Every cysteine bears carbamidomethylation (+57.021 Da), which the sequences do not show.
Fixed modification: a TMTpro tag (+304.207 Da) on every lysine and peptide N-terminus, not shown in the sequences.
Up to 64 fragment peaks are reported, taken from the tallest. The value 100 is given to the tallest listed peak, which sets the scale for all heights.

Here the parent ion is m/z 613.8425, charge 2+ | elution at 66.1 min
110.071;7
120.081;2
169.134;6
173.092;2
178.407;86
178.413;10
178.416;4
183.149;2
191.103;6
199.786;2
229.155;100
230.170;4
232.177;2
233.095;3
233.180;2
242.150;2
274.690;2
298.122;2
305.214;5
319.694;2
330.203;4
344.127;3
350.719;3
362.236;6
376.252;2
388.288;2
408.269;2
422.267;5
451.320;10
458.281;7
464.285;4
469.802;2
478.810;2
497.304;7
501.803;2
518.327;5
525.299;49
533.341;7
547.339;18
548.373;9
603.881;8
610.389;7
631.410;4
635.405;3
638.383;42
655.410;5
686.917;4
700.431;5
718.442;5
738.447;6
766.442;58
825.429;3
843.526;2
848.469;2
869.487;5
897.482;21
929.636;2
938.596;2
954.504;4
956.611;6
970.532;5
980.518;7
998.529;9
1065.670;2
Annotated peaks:
- 229.16: y(2)
- 330.20: y(3)
- 362.24: b(1)
- 525.30: b(2)
- 638.38: b(3)
- 766.44: b(4)
- 897.48: b(5)
- 998.53: b(6)
- 980.52: b(6)-18
- 497.30: a(2)
- 610.39: a(3)
- 738.45: a(4)
- 869.49: a(5)
- 970.53: a(6)
- 233.10: internal-MT
- 242.15: internal-IQ
- 305.21: cleaved tag
Rank 1: GYIQMTPL (0.98)
PTMs: only the fixed ones | Chemical formula: C50[13C]7H92N10[15N]2O15S | Monoisotopic mass: 1225.6701 Da | Matched intensity: 55% | Backbone bonds with an ion: 6 of 7 | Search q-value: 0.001 | Source protein: Multidrug resistance-associated protein 1 (ABCC1, P33527) | Position in protein: 63-70 | Protein's organism: Homo sapiens | Measured neutral mass: 1225.670 Da

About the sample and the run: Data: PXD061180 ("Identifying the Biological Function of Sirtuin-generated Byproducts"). The sample under study is from Homo sapiens. Protease used: trypsin. How were the spectra acquired? On Orbitrap Fusion Lumos, using HCD.